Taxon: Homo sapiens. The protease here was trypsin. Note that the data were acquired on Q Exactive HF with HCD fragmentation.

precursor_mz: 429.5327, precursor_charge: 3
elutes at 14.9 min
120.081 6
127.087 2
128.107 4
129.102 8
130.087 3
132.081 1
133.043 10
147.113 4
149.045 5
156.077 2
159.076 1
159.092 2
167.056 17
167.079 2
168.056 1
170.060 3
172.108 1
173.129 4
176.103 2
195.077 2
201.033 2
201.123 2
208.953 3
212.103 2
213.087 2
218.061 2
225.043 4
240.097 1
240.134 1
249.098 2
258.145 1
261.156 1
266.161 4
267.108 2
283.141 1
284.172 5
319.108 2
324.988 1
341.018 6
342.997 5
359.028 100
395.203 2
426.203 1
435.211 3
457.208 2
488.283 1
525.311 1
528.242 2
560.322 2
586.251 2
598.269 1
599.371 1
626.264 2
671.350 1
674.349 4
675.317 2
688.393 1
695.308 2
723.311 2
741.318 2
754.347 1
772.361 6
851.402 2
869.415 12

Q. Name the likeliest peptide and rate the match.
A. {"VTGC[Carbamidomethyl]PPFDEHK": 0.99}

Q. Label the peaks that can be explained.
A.
  869.415 y7
  133.043 C(cam) immonium
  129.102 y1-H2O
  120.081 F immonium
  772.361 y6
  284.172 y2
  147.113 y1
  173.129 a2
  266.161 y2-H2O
  130.087 y1-NH3
  435.211 y7^2+
  457.208 int PPFD
  395.203 y3-H2O
  319.108 int TGC[Carbamidomethyl]
  851.402 y7-H2O
  723.311 int PPFDEH
  586.251 int PPFDE
  201.123 b2
  528.242 y4
  240.134 b3-H2O
  258.145 b3
  754.347 y6-H2O
  426.203 y7-H2O^2+

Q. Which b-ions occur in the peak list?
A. b2 and b3.

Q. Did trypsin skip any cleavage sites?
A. There are none.

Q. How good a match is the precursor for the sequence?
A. The computed m/z is 429.5327; the error is therefore +0.1 ppm.

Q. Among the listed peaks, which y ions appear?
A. y1, y2, y4, y6 and y7.